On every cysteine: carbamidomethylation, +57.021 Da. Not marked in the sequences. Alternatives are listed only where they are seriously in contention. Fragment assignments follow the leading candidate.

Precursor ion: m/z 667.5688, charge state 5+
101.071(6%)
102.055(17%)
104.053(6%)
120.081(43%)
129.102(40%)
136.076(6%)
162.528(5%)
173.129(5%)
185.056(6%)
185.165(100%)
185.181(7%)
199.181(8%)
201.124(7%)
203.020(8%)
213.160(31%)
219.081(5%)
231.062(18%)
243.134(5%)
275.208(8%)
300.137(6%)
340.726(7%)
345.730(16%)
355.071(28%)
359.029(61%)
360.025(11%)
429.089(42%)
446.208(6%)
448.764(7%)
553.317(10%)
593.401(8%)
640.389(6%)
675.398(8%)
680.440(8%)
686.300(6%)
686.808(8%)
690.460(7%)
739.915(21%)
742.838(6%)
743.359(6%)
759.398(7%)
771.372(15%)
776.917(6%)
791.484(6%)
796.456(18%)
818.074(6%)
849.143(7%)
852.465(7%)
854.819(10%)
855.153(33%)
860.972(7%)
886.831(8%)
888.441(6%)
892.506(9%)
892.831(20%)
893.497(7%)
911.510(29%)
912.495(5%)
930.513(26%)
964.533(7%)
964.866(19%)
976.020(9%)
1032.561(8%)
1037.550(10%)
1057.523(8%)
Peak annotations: 275.208 y2+, 553.317 y4+, 1037.550 y8+, 675.398 y11++, 739.915 y12++, 796.456 y13++, 860.972 y14++, 911.510 y15++, 976.020 y16++, 1032.561 y17++, 854.819 y21+++, 892.506 y22+++, 930.513 y23+++, 213.160 b2+, 129.102 y1-H2O+, 852.465 y14-NH3++, 185.165 a2+, 101.071 imm. Q, 102.055 imm. E, 104.053 imm. M, 120.081 imm. F, 855.153 y21+++ 13C
Putative peptide: VIDDTNITRLQLETEIEALKEELLFMKK as its M+1 isotope
Estimated probability: 0.90
Other contenders: none close
Mods: none; Molecular formula: C148H250N36O48S; Explained intensity: 51%; Species: Homo sapiens; Observed mass: 3332.808 Da (M+1 peak); Residues whose order the peaks leave open: V1-I2, D3-T5, T8-Q11, A18-K20, E21-L24, F25-M26

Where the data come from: Derived from Homo sapiens. Conditions of this sample: material: UPS1 protein standard spike-in; dose: 100 fmol UPS1; method: Q Exactive shotgun LC-MS/MS. Enzymatic digestion was performed using trypsin. Ion dissociation was performed by HCD.